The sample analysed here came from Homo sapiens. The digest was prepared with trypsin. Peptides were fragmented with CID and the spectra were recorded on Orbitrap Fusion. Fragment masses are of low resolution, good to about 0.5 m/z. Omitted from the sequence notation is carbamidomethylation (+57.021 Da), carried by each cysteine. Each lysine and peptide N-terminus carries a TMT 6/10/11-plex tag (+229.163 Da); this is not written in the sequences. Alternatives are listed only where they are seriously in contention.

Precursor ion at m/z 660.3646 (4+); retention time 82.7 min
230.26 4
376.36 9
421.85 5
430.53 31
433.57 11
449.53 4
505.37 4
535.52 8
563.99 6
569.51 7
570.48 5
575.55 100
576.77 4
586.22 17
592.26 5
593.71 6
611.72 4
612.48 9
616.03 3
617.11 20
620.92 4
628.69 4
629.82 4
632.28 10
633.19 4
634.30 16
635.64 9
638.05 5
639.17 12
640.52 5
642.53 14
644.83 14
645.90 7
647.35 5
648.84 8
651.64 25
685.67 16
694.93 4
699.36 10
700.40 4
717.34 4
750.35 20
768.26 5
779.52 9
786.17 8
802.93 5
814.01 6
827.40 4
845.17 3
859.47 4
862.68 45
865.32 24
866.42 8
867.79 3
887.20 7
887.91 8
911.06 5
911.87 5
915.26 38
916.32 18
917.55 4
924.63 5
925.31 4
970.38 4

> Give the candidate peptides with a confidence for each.
INLESEPQEFKPIGTAHNR [99%]

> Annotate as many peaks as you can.
865.32 is y8 | 611.72 is y9++ +K | 685.67 is y10++ +F | 814.01 is y12++ +QE | 862.68 is y13++ +P | 575.55 is y13+++ | 970.38 is y15++ +SE | 699.36 is b4 | 915.26 is b6 +SE | 635.64 is b9++ +PQE | 887.91 is b11++ +FK | 750.35 is y7-H2O or y11++ | 700.40 is b4 isotope | 866.42 is y8 isotope | 916.32 is b6 isotope